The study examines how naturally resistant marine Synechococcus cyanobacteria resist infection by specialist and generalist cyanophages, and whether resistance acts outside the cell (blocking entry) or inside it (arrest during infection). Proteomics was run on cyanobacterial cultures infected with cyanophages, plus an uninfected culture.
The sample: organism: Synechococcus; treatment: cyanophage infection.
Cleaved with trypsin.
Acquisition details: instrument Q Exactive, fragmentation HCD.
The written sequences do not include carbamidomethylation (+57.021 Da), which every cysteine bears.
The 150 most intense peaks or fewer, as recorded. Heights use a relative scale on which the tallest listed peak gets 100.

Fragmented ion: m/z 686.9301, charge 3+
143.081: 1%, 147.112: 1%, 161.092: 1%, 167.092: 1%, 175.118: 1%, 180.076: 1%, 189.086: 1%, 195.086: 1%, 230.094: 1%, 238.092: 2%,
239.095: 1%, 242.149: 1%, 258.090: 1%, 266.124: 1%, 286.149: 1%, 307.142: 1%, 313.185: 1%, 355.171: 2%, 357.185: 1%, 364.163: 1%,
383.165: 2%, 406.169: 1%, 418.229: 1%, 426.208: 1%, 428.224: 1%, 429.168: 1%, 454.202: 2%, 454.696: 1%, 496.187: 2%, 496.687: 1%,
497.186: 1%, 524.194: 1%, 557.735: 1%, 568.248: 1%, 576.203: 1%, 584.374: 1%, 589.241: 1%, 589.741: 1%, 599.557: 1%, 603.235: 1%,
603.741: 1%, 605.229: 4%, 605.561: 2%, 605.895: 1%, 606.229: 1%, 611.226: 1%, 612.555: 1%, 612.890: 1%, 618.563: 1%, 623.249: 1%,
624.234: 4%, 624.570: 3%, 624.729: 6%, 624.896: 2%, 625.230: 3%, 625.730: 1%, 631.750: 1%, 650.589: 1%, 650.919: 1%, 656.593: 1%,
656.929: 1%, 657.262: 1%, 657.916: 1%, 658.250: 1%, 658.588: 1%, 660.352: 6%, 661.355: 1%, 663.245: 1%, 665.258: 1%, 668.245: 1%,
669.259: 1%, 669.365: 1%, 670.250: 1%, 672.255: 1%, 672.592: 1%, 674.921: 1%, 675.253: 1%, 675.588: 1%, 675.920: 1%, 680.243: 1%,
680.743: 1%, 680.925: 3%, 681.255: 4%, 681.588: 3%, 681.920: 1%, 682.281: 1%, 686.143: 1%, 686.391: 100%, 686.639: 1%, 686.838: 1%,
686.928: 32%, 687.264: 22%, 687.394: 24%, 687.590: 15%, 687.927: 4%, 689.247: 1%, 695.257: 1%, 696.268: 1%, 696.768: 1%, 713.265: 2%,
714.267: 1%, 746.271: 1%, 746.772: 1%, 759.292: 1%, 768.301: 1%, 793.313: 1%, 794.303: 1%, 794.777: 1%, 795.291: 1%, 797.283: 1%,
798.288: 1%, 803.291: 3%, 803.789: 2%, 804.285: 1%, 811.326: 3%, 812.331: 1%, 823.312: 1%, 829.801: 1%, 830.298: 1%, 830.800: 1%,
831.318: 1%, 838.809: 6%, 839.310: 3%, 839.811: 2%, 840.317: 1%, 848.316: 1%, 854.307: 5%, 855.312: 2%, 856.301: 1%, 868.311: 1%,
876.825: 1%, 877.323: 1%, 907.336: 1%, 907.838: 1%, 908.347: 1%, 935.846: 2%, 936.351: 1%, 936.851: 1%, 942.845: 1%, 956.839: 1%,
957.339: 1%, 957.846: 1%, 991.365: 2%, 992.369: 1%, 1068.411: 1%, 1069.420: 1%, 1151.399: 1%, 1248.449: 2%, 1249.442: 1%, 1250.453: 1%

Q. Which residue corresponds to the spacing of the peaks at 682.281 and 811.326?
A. The distance between the peaks is 129.045, which fits the residue mass of glutamate (E), 129.043.

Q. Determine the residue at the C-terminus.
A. The residue is lysine (K).

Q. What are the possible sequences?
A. STGHANNEPCHGEGSCGCK (99%)

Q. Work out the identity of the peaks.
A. y(1) 147.112 | a(2) 161.092 | int GH-CO 167.092 | b(2) 189.086 | int GH 195.086 | int PC-CO 230.094 | int PC 258.090 | int GHA 266.124 | y(2) 307.142 | a(4) 355.171 | y(3) 364.163 | b(4) 383.165 | b(8)^2+ 406.169 | a(5) 426.208 | int ANNE 429.168 | b(5) 454.202 | b(9)^2+ 454.696 | y(9)^2+ 496.187 | y(9)^2+ isotope 496.687 | y(9)^2+ 2nd isotope 497.186 | y(4) 524.194 | b(6) 568.248 | y(10)^2+ 576.203 | b(11)^2+ 603.235 | b(11)^2+ isotope 603.741 | y(16)^3+ 605.229 | y(16)^3+ isotope 605.561 | y(16)^3+ 2nd isotope 605.895 | y(16)^3+ 3rd isotope 606.229 | y(5) 611.226 | y(17)^3+ 624.234 | y(17)^3+ isotope 624.570 | y(11)^2+ 624.729 | y(11)^2+ isotope 625.230 | y(11)^2+ 2nd isotope 625.730 | b(12)^2+ 631.750 | y(18)^3+ 657.916 | y(18)^3+ isotope 658.250 | y(18)^3+ 2nd isotope 658.588 | b(7)-NH3 665.258 | y(6) 668.245 | y(12)-H2O^2+ 680.243 | y(12)-H2O^2+ isotope 680.743 | precursor-H2O^3+ 680.925 | precursor-H2O^3+ isotope 681.255 | precursor-H2O^3+ 2nd isotope 681.588 | precursor-H2O^3+ 3rd isotope 681.920 | b(7) 682.281 | precursor^3+ 686.928 | precursor^3+ isotope 687.264 | y(12)^2+ 689.247 | b(13)^2+ 696.268 | b(13)^2+ isotope 696.768 | y(13)^2+ 746.271 | y(13)^2+ isotope 746.772 | b(15)-H2O^2+ 759.292 | b(15)^2+ 768.301 | b(8)-H2O 793.313 | b(8)-NH3 794.303 | y(14)-NH3^2+ 794.777 | y(7) 797.283 | y(7) isotope 798.288 | y(14)^2+ 803.291 | y(14)^2+ isotope 803.789 | y(14)^2+ 2nd isotope 804.285 | b(8) 811.326 | b(8) isotope 812.331 | y(15)-H2O^2+ 829.801 | y(15)-NH3^2+ 830.298 | y(15)-NH3^2+ isotope 830.800 | y(15)^2+ 838.809 | y(15)^2+ isotope 839.310 | y(15)^2+ 2nd isotope 839.811 | y(15)^2+ 3rd isotope 840.317 | b(16)^2+ 848.316 | y(8) 854.307 | y(8) isotope 855.312 | b(17)-NH3^2+ 868.311 | b(17)^2+ 876.825 | b(17)^2+ isotope 877.323 | y(16)^2+ 907.336 | y(16)^2+ isotope 907.838 | y(16)^2+ 2nd isotope 908.347 | y(17)^2+ 935.846 | y(17)^2+ isotope 936.351 | y(17)^2+ 2nd isotope 936.851 | b(18)^2+ 956.839 | b(18)^2+ isotope 957.339 | b(18)^2+ 2nd isotope 957.846 | y(9) 991.365 | y(9) isotope 992.369 | b(10) 1068.411 | b(10) isotope 1069.420 | y(10) 1151.399 | y(11) 1248.449 | y(11) isotope 1249.442 | y(11) 2nd isotope 1250.453